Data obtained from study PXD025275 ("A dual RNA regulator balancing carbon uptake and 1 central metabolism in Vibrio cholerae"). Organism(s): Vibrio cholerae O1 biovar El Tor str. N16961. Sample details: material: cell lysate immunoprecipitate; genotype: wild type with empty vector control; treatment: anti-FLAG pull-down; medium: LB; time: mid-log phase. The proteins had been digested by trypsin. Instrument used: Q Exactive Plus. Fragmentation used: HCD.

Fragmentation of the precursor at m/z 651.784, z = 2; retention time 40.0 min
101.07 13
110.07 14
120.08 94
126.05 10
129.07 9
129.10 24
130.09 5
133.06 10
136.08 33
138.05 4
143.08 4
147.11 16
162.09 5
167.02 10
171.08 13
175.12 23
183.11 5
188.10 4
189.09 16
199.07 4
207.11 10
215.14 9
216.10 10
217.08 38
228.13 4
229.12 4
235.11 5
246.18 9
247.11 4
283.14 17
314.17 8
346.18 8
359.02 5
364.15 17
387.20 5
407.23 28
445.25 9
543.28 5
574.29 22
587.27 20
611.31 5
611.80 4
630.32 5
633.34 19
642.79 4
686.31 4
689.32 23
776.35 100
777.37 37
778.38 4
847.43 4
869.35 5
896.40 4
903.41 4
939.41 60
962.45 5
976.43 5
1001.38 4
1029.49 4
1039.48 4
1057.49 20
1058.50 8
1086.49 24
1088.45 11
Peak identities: [(101.07, "Imm-Q"), (120.08, "Imm-F"), (136.08, "Imm-Y"), (175.12, "y1"), (189.09, "a2"), (199.07, "b2-18"), (217.08, "b2"), (364.15, "b3"), (445.25, "y4"), (574.29, "y5"), (689.32, "y6"), (776.35, "y7"), (939.41, "y8"), (1086.49, "y9")]
Top candidate: TDFYSDEAQAR
Est. probability: 99%
Molecular formula: C55H79N15O22; Monoisotopic mass: 1301.5524 Da; Matched intensity: 51%; Backbone bonds with an ion: 7 of 10; Taxon: Vibrio cholerae; Residues the ladder does not order: T1-D2, A8-A10